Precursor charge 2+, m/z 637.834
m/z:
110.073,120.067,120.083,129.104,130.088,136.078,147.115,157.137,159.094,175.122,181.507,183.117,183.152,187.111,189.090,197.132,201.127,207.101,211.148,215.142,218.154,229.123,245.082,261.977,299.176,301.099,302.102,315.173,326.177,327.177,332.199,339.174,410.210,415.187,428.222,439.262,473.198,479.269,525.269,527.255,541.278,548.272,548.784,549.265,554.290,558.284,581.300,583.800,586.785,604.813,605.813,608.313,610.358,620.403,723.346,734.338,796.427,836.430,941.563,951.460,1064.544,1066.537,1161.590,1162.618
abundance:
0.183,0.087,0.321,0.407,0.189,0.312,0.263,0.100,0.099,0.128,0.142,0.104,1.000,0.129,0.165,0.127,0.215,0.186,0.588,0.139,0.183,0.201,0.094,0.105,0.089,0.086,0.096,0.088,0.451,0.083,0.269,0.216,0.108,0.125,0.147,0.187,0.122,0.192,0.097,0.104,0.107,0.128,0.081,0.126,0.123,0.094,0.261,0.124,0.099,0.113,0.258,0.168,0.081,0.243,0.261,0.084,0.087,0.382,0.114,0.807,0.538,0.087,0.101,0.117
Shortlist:
1. LPLDLDEFNAK - 99%
Calculated monoisotopic mass: 1273.6554 Da | Bond coverage: 10 of 10 | From protein: GH03795p (Dmel\CG18178, Q9VT38) | Position in protein: 108-118 | Species: Drosophila melanogaster | Precursor neutral mass: 1273.653 Da | Order not shown by the fragments: none
Matched peaks: y1 +K 147.115 | y2 +A 218.154 | y3 +N 332.199 | y4 +F 479.269 | y5 +E 608.313 | y6 +D 723.346 | y7 +L 836.430 | y8 +D 951.460 | y9 +L 1064.544 | y10 +P 1161.590 | y10++ 581.300 | b2 +LP 211.148 | b4 +LD 439.262 | b7 +LDE 796.427 | y1-H2O 129.104 | y1-NH3 130.088 | y2-NH3 201.127 | y3-NH3 315.173 | a2 183.152 | internal LD 229.123 | internal DE 245.082 | internal PLD 326.177 | internal DLDE 473.198 | internal PLDLD 554.290 | imm(F) 120.083

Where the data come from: This sample is of Drosophila melanogaster origin. The study asks how the ER protein Gore-tex/Osiris23 (Gox) drives nanopore formation in Drosophila olfactory hair cuticle through ER-phagy and endocytosis. Affinity purification mass spectrometry of tagged Gox expressed in S2 cells was used to find interacting proteins, and a PTM analysis mapped Gox ubiquitination sites. The sample: strain: Schneider 2 (S2) cells; material: cultured cells; medium: Sf-900II serum-free medium. Peptides were generated by digestion with trypsin.